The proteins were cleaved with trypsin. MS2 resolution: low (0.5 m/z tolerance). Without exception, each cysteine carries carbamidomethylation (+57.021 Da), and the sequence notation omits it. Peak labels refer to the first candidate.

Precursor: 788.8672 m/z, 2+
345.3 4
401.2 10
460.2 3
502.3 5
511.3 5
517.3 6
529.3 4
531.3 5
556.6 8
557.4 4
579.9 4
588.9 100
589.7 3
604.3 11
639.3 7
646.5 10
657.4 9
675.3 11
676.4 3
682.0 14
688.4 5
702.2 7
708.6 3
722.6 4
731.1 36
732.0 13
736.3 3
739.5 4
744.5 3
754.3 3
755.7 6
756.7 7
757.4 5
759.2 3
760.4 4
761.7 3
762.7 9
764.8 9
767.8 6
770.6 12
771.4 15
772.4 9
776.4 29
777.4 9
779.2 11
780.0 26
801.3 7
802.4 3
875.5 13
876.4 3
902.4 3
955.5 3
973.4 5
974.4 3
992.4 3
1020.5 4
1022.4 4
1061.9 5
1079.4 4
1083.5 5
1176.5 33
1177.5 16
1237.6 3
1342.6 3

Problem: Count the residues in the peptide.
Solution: Its length is 16 residues.

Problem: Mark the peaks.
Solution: 345.3: y3 +GLR, 460.2: y4 +D, 517.3: y5 +G, 604.3: y6 +S, 675.3: y7 +A, 776.4: y8 +T, 875.5: y9 +V, 1022.4: y10 +M[Oxidation], 1079.4: y11 +G, 1176.5: y12 +P, 588.9: y12^2, 646.5: y13^2 +D, 682.0: y14^2 +A, 401.2: b4, 702.2: b7 +PGM[Oxidation], 801.3: b8 +V, 902.4: b9 +T, 973.4: b10 +A, 657.4: y7-H2O, 955.5: b10-H2O, 780.0: prec-H2O^2, 676.4: y7 M+1, 777.4: y8 M+1, 802.4: b8 M+1, 876.4: y9 M+1, 974.4: b10 M+1, 1177.5: y12 M+1

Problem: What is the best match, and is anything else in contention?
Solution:
1. VDADPGM[Oxidation]VTASGDGLR - 99%

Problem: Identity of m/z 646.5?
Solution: The ion y13^2 accounts for m/z 646.5: the last 13 residues (DPGMVTASGDGLR), charge 2+.

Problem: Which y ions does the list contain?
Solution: y3, y4, y5, y6, y7, y8, y9, y10, y11, y12, y13 and y14.